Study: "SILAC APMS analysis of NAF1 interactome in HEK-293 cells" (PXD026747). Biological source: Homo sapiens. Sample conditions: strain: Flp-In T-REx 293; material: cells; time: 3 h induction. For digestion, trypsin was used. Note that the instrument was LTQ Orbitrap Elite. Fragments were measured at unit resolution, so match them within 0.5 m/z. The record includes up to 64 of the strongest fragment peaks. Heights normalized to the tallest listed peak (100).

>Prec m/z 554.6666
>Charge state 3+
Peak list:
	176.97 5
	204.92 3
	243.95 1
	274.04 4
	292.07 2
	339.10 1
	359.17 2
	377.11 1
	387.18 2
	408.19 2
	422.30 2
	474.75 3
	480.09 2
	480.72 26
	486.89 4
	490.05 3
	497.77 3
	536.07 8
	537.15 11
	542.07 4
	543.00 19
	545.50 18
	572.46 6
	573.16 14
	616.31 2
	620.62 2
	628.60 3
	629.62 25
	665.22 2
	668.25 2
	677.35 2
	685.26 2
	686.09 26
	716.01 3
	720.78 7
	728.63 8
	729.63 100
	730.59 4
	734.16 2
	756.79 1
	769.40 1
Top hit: GFSLLATEDK(+4)EALK(+4)K(+4)
Confidence: 99%
Modified residues: a SILAC label on K10, a SILAC label on K14 and a SILAC label on K15
Chemical formula: C74H112[2H]12N18O24
Monoisotopic mass: 1660.9789 Da
Error: -0.6 ppm
Explained intensity: 67%
Cleavages seen: 6 of 14
Neutral mass: 1660.978 Da
Order not fixed by the main ion series: G1-F2, T7-D9, K10-K15
Ions assigned:
728.63  y_6
537.15  y_9 2+
573.16  y_10 2+
629.62  y_11 2+
686.09  y_12 2+
729.63  y_13 2+
204.92  b_2
292.07  b_3
480.72  y_13-H2O 3+
274.04  b_3-H2O
387.18  b_4-H2O
176.97  a_2